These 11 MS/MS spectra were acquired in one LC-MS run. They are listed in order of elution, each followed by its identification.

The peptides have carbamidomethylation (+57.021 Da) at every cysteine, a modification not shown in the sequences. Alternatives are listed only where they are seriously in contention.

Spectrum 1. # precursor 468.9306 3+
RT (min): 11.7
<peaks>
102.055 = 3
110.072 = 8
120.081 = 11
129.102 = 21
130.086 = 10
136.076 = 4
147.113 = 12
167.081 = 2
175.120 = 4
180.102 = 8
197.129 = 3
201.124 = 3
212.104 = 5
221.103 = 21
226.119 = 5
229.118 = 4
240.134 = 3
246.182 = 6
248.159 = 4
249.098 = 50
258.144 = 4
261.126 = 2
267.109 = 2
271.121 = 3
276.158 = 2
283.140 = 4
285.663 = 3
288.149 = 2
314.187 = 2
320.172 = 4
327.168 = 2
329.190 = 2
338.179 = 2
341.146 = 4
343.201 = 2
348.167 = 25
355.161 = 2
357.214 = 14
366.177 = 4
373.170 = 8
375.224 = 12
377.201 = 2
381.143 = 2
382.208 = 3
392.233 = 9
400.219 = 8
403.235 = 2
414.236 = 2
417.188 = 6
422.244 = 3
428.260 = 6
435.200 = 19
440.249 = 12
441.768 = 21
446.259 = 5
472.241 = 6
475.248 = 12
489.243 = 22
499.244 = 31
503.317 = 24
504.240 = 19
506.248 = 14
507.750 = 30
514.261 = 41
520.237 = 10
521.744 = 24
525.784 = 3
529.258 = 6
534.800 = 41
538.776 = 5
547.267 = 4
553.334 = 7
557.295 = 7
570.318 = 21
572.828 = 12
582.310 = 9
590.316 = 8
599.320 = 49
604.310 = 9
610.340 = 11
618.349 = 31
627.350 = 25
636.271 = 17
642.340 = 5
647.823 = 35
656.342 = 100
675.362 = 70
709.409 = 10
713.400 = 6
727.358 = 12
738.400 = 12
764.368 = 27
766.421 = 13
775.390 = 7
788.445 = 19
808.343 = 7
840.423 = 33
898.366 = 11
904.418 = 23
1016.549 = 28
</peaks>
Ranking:
#1 LM(+15.99)KDILGDKVEK: high, 99%
Matched intensity: 29%
Precursor neutral mass: 1403.770 Da
Fragment assignments: 102.055 -> immonium E; 129.102 -> y1-H2O; 130.086 -> y1-NH3; 147.113 -> y1; 197.129 -> b2-CH4SO; 258.144 -> y2-H2O; 261.126 -> b2; 276.158 -> y2; 357.214 -> y3-H2O; 375.224 -> y3; 400.219 -> int. GDKV; 414.236 -> int. LGDK; 440.249 -> b4-CH4SO; 472.241 -> int. DKVE; 503.317 -> y4; 504.240 -> b4; 553.334 -> b5-CH4SO; 572.828 -> y10++; 599.320 -> b5-H2O; 618.349 -> y5; 675.362 -> y6; 713.400 -> b6-NH3; 788.445 -> y7; 1016.549 -> y9

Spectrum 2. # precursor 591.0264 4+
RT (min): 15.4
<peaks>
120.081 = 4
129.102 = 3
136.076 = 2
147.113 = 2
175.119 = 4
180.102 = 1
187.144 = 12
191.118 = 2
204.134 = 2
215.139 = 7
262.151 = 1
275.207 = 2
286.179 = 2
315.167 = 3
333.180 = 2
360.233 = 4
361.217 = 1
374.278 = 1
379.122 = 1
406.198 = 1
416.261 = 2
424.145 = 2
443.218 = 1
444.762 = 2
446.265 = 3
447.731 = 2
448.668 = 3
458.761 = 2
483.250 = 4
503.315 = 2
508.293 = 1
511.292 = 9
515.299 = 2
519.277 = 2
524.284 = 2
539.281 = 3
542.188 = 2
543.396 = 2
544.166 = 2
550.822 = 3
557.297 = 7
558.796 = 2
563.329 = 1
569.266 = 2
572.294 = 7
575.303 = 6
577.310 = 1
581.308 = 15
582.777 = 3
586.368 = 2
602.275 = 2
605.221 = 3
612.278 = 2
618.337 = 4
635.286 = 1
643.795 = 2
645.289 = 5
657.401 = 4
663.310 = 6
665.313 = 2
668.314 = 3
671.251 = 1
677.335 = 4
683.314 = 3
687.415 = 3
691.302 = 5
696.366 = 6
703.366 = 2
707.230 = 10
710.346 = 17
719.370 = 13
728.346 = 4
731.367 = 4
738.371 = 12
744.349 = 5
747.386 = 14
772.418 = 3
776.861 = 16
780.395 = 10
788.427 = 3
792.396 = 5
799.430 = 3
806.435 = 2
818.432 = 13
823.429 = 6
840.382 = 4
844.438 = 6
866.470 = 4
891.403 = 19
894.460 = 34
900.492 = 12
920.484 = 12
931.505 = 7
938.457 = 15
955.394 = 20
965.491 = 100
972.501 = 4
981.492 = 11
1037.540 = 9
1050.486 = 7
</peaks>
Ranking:
#1 AGGEKDSVTKDDM(+15.99)TSLEGYVSR: fairly high, 90%
Matched intensity: 11%
Precursor neutral mass: 2360.076 Da
Fragment assignments: 136.076 -> immonium Y; 175.119 -> y1; 262.151 -> y2; 361.217 -> y3; 443.218 -> b5; 524.284 -> y4; 581.308 -> y5; 602.275 -> b12++; 645.289 -> b7; 710.346 -> y6; 744.349 -> b8; 823.429 -> y7; 1050.486 -> b20++

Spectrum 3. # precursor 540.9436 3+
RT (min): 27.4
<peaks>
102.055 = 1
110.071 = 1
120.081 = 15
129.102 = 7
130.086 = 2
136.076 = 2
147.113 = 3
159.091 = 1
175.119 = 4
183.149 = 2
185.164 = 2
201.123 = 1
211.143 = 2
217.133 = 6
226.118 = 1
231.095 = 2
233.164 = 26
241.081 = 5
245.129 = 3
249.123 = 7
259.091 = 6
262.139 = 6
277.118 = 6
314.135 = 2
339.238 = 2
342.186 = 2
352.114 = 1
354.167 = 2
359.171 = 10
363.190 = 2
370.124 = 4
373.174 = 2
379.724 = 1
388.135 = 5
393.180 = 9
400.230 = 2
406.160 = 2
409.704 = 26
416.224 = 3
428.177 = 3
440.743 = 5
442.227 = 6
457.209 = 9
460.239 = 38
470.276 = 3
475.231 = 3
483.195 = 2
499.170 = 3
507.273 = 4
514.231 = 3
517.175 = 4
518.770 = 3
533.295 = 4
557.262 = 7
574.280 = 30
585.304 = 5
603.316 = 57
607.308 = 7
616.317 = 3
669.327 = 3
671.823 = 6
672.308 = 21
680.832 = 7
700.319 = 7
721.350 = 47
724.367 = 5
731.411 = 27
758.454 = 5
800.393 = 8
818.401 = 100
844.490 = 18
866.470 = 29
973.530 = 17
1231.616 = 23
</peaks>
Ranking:
#1 IFEEEEIKPIMDK: high, 99%
Matched intensity: 38%
Precursor neutral mass: 1619.809 Da
Fragment assignments: 102.055 -> immonium E; 120.081 -> immonium F; 129.102 -> y1-H2O; 130.086 -> y1-NH3; 147.113 -> y1; 233.164 -> a2; 262.139 -> y2; 339.238 -> int. IKP; 342.186 -> int. PIM; 370.124 -> int. EEE-H2O; 388.135 -> int. EEE; 393.180 -> y3; 406.160 -> int. FEE; 457.209 -> int. PIMD; 470.276 -> int. KPIM; 517.175 -> int. EEEE; 585.304 -> y5-H2O; 603.316 -> y5; 607.308 -> y10-H2O++; 616.317 -> y10++; 671.823 -> b11-NH3++; 680.832 -> y11++; 731.411 -> y6; 844.490 -> y7; 973.530 -> y8; 1231.616 -> y10

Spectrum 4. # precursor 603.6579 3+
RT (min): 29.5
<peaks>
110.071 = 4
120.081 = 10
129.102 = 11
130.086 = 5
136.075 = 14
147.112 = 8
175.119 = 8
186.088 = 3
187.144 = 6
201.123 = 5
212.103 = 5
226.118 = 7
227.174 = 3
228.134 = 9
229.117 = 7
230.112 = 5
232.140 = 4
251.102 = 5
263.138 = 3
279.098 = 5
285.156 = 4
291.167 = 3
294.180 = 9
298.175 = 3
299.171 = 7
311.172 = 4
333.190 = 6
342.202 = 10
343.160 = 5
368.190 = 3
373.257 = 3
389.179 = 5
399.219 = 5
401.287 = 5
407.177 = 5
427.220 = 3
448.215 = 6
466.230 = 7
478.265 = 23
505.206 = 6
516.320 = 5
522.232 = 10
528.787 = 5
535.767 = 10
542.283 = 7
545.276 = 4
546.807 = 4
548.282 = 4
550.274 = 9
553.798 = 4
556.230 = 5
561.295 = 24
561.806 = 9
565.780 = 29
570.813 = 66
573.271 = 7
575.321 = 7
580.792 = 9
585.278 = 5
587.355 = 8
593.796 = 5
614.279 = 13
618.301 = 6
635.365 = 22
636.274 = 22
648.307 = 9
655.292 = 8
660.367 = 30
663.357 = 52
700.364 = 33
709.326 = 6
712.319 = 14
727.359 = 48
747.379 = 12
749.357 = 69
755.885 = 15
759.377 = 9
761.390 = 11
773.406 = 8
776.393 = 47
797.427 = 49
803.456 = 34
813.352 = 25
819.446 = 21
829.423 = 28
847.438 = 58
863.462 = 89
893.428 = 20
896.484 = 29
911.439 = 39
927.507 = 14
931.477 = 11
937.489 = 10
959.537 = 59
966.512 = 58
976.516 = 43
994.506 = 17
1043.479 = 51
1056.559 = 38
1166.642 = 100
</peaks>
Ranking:
#1 IAPQYSGPVVHVLDASR: fairly high, 90%
Matched intensity: 14%
Precursor neutral mass: 1807.952 Da
Fragment assignments: 110.071 -> immonium H; 136.075 -> immonium Y; 175.119 -> y1; 333.190 -> y3; 399.219 -> y7++; 448.215 -> y4; 542.283 -> y15+++; 546.807 -> y10++; 561.295 -> y5; 575.321 -> y11++; 660.367 -> y6; 700.364 -> y13++; 755.885 -> y14-NH3++; 797.427 -> y7; 896.484 -> y8
Likely interfering peptide: LDLILNCASGK/2 at m/z 602.32, with 147.112 -> y1; 229.117 -> b2; 291.167 -> y3; 342.202 -> b3; 522.232 -> y5; 636.274 -> y6; 749.357 -> y7

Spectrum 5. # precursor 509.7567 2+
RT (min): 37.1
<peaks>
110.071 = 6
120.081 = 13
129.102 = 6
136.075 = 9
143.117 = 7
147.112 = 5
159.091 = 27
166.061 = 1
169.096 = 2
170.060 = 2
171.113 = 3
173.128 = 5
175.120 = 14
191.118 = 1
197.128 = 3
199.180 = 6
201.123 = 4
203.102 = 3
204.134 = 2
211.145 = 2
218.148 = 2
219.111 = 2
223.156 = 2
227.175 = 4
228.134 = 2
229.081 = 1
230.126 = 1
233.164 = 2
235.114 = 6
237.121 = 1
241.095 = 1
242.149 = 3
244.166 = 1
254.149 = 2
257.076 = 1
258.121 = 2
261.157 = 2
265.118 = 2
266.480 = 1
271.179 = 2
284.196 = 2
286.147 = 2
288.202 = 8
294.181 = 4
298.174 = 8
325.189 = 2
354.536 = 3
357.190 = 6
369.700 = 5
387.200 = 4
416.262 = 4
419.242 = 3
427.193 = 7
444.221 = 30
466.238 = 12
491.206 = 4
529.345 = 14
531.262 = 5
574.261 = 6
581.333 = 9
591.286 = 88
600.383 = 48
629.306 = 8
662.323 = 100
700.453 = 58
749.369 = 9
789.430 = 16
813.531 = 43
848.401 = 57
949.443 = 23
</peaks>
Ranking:
#1 GLWAFGPDR: high, 99%
Matched intensity: 49%
Precursor neutral mass: 1017.499 Da
Fragment assignments: 120.081 -> immonium F; 143.117 -> a2; 159.091 -> immonium W; 171.113 -> b2; 175.120 -> y1; 191.118 -> int. AF-CO; 219.111 -> int. AF; 230.126 -> int. WA-CO; 258.121 -> int. WA; 357.190 -> b3; 387.200 -> y3; 427.193 -> y4-NH3; 444.221 -> y4; 574.261 -> y5-NH3; 591.286 -> y5; 662.323 -> y6; 848.401 -> y7

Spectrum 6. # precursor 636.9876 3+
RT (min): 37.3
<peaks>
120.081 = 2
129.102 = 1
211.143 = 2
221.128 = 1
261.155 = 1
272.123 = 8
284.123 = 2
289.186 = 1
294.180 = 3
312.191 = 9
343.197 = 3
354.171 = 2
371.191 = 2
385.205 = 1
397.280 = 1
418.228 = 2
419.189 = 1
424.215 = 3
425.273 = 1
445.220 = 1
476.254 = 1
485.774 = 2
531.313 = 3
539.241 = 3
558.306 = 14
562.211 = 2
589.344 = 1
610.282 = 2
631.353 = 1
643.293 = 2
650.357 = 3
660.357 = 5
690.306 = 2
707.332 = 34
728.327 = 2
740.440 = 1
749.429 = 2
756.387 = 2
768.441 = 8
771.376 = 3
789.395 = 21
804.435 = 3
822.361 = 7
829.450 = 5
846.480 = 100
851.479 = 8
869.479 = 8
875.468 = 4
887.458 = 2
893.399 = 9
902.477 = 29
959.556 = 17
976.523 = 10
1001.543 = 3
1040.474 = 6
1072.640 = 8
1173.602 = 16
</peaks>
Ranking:
#1 KQGMLPLTFADPADYNK: high, 99%
Matched intensity: 32%
Precursor neutral mass: 1907.941 Da
Fragment assignments: 120.081 -> b2-H2O++; 129.102 -> y1-H2O; 261.155 -> y2; 284.123 -> int. ADP; 294.180 -> int. PLT-H2O; 312.191 -> int. PLT; 354.171 -> y6++; 424.215 -> y3; 425.273 -> int. LPLT; 445.220 -> b4; 539.241 -> y4; 558.306 -> b5; 610.282 -> y5; 690.306 -> y6-NH3; 707.332 -> y6; 768.441 -> b7; 822.361 -> y7; 851.479 -> b8-H2O; 869.479 -> b8; 893.399 -> y8; 1040.474 -> y9

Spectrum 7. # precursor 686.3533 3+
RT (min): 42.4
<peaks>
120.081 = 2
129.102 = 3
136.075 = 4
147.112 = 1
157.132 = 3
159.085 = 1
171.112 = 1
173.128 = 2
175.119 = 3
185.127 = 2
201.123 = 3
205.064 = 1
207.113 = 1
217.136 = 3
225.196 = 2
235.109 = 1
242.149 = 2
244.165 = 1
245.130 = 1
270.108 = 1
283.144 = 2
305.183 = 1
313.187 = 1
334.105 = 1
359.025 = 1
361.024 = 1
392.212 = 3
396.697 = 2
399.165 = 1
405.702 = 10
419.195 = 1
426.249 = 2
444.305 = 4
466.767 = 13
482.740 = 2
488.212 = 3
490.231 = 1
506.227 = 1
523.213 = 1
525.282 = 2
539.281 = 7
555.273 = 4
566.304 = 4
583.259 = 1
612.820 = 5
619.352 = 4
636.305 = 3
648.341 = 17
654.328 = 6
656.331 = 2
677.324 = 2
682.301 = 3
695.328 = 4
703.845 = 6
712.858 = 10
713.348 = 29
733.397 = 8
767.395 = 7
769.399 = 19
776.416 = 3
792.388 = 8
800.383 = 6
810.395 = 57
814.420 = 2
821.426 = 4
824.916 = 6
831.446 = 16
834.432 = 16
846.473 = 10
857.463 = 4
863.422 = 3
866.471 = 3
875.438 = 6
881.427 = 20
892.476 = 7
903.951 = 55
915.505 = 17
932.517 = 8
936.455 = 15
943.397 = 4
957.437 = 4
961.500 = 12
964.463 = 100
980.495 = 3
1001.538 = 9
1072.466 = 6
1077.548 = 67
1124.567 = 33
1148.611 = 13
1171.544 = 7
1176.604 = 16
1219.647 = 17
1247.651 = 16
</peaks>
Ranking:
#1 YFVRPWDLVAPGTYSGTK: high, 99%
Matched intensity: 49%
Precursor neutral mass: 2056.038 Da
Fragment assignments: 120.081 -> immonium F; 129.102 -> y1-H2O; 136.075 -> immonium Y; 147.112 -> y1; 171.112 -> int. VA; 283.144 -> a2; 305.183 -> y3; 392.212 -> y4; 396.697 -> y8-H2O++; 399.165 -> int. PWD; 405.702 -> y8++; 482.740 -> b7++; 539.281 -> b8++; 555.273 -> y5; 566.304 -> b4; 656.331 -> y6; 695.328 -> y7-H2O; 713.348 -> y7; 792.388 -> y8-H2O; 810.395 -> y8; 824.916 -> b14-NH3++; 831.446 -> b6-H2O; 863.422 -> y9-H2O; 881.427 -> y9; 964.463 -> b7; 980.495 -> y10; 1077.548 -> b8; 1176.604 -> b9; 1247.651 -> b10

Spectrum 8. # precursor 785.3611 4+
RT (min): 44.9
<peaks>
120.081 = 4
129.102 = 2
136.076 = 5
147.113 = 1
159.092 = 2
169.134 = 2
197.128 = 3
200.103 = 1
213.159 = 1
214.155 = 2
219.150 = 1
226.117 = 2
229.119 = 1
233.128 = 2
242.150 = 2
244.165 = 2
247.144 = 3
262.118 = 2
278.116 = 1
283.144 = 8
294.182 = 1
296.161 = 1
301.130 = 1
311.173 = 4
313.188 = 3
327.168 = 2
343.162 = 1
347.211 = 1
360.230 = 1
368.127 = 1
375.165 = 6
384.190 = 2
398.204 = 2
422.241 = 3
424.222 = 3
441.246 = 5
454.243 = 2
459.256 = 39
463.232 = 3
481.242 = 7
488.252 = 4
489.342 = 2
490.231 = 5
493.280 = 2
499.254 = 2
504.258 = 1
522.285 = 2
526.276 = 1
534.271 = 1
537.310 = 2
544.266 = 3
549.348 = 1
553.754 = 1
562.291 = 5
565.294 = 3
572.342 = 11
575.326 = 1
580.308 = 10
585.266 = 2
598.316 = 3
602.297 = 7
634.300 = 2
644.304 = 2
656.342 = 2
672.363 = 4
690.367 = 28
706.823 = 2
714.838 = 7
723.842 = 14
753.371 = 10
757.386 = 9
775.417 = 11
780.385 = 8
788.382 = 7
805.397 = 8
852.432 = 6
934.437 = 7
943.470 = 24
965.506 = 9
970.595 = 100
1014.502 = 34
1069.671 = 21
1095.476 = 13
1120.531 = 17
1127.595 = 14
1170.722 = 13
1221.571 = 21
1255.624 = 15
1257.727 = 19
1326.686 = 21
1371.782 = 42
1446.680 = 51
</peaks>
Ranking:
#1 FYPYNINWNYGM(+15.99)LPQTWEDPAHTHK: fairly high, 90%
Matched intensity: 29%
Precursor neutral mass: 3137.415 Da
Fragment assignments: 120.081 -> immonium F; 129.102 -> y1-H2O; 136.076 -> immonium Y; 147.113 -> y1; 159.092 -> immonium W; 283.144 -> a2; 327.168 -> int. PQT; 368.127 -> int. YGM(+15.99); 375.165 -> int. PYN; 488.252 -> int. PYNI; 522.285 -> y4; 544.266 -> int. PAHTH; 602.297 -> int. PYNIN; 672.363 -> y6-H2O; 690.367 -> y6; 714.838 -> y12-H2O++; 723.842 -> y12++; 780.385 -> y13++; 788.382 -> y7-NH3; 805.397 -> y7; 934.437 -> y8; 1120.531 -> y9; 1221.571 -> y10; 1446.680 -> y12

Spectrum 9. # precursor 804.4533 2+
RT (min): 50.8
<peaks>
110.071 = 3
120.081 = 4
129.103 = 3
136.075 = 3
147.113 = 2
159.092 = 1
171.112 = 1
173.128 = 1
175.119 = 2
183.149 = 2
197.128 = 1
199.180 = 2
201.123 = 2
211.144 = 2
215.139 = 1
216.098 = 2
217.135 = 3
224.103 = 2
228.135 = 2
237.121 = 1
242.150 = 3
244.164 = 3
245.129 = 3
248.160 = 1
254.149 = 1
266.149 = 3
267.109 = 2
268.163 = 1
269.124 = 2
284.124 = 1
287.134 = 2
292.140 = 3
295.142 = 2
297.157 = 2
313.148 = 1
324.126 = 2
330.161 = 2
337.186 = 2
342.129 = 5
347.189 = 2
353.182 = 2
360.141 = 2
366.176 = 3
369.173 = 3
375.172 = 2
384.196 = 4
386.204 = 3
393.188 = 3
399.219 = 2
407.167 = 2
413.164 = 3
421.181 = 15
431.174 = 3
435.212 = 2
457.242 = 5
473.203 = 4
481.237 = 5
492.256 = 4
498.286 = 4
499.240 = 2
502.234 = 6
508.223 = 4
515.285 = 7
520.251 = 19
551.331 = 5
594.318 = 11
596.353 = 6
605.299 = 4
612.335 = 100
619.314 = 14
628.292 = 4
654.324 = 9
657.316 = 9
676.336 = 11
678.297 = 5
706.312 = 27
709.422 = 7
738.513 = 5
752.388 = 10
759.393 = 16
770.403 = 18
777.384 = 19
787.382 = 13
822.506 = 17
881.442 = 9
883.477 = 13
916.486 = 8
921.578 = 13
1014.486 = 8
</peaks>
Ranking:
#1 ASQVAEALILPPASQL: high, 99%
Matched intensity: 36%
Precursor neutral mass: 1606.892 Da
Fragment assignments: 242.150 -> y2-H2O; 266.149 -> int. PPA; 269.124 -> b3-H2O; 287.134 -> b3; 330.161 -> y3-NH3; 347.189 -> y3; 353.182 -> int. PPAS; 369.173 -> b4-NH3; 386.204 -> b4; 457.242 -> b5; 481.237 -> int. PPASQ; 515.285 -> y5; 594.318 -> y6-H2O; 612.335 -> y6; 657.316 -> b7; 752.388 -> b8-H2O; 770.403 -> b8; 883.477 -> b9

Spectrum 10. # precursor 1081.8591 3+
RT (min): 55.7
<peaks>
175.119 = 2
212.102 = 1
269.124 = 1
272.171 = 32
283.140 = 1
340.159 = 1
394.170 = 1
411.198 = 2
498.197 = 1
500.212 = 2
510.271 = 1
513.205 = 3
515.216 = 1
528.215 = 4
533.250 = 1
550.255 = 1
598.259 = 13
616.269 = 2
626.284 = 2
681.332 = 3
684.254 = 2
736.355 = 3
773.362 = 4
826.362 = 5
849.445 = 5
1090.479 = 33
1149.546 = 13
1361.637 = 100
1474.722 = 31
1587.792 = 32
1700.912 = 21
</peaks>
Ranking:
#1 EFGPNAQVWDNEGVIIIPDHYIFTTDPR: fairly high, 90%
Matched intensity: 86%
Precursor neutral mass: 3242.555 Da
Fragment assignments: 175.119 -> y1; 212.102 -> int. PN; 269.124 -> int. GPN; 272.171 -> y2; 283.140 -> int. PNA; 340.159 -> int. GPNA; 411.198 -> int. PNAQ; 513.205 -> int. PDHY; 528.215 -> b5-NH3; 598.259 -> b6-H2O; 616.269 -> b6; 681.332 -> y11++; 736.355 -> y6; 773.362 -> int. PDHYIF; 826.362 -> b8-NH3; 849.445 -> y7; 1149.546 -> y9; 1361.637 -> y11; 1474.722 -> y12; 1587.792 -> y13; 1700.912 -> y14

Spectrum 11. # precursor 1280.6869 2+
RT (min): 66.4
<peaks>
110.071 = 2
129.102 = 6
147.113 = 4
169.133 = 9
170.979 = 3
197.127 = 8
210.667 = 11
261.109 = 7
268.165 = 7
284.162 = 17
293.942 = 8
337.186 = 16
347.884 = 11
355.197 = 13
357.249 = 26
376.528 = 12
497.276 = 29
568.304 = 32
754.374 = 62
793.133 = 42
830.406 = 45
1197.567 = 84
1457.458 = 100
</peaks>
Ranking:
#1 PVSAAAAEGVSGALGSVLAM(+15.99)LATYPLK: fairly high, 90%
Matched intensity: 40%
Precursor neutral mass: 2559.359 Da
Fragment assignments: 129.102 -> y1-H2O; 147.113 -> y1; 169.133 -> a2; 197.127 -> b2; 284.162 -> b3; 337.186 -> b4-H2O; 355.197 -> b4; 357.249 -> y3; 497.276 -> b6; 568.304 -> b7; 754.374 -> b9

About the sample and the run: The material is from Polytomella sp. SAG 198.80. Sample conditions: strain: SAG 198.80; material: cells; medium: HBP medium with butyrate (1 gC/L); time: exponential growth phase. The sample was digested using trypsin. Instrument for these spectra: Q Exactive HF.